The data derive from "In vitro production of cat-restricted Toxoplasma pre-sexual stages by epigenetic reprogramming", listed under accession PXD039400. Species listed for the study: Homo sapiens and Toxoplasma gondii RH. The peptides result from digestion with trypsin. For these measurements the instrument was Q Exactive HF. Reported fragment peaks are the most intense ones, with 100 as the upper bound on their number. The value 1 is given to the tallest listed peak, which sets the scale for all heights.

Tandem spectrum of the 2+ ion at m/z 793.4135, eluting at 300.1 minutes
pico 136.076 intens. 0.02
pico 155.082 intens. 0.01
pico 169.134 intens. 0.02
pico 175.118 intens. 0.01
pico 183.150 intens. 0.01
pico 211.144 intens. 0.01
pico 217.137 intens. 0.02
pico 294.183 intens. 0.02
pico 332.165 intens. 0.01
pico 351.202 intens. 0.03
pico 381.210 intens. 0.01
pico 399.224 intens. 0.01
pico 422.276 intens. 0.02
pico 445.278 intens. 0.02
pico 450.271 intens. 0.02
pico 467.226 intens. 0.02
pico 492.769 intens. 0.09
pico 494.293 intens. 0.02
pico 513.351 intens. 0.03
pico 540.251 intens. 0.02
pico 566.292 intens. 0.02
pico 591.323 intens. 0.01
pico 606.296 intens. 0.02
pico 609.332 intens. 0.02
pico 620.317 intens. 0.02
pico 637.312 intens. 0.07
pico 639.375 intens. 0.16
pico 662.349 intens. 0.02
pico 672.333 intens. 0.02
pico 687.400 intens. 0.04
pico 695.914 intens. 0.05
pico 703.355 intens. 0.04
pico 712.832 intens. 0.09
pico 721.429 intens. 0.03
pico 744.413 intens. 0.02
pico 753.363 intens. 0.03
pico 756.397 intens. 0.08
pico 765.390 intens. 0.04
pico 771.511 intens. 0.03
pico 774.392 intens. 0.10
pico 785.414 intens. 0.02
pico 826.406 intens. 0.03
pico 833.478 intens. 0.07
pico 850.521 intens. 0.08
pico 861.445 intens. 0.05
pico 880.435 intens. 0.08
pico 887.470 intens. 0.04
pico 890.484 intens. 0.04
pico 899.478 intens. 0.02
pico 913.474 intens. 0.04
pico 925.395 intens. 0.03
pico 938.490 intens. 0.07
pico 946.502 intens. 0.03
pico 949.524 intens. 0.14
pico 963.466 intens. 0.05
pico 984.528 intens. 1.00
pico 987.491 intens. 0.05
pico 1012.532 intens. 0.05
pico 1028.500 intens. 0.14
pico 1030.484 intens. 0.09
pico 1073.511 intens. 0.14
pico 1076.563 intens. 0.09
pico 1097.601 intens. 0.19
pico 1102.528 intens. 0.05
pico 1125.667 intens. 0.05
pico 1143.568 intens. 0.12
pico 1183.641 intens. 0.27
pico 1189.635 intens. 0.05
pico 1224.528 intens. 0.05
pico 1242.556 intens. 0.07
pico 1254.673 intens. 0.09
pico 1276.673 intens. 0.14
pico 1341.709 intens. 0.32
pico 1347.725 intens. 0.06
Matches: {"LMSASFDLLNTVFK": "90%"}
Modifications: none
Elemental formula: C73H116N16O21S
Calculated monoisotopic mass: 1584.8222 Da
Explained intensity: 20%
Cleavages seen: 7 of 13
Source protein: Importin-alpha re-exporter, putative (BN1205_056990, A0A125YW03)
Observed mass: 1584.812 Da
Peaks accounted for: 217.137 (a2), 294.183 (y2), 332.165 (b3), 494.293 (y4), 591.323 (y5-NH3), 637.312 (b6), 662.349 (y12-H2O^2), 721.429 (y6), 949.524 (y8), 1183.641 (y10), 1254.673 (y11), 1341.709 (y12)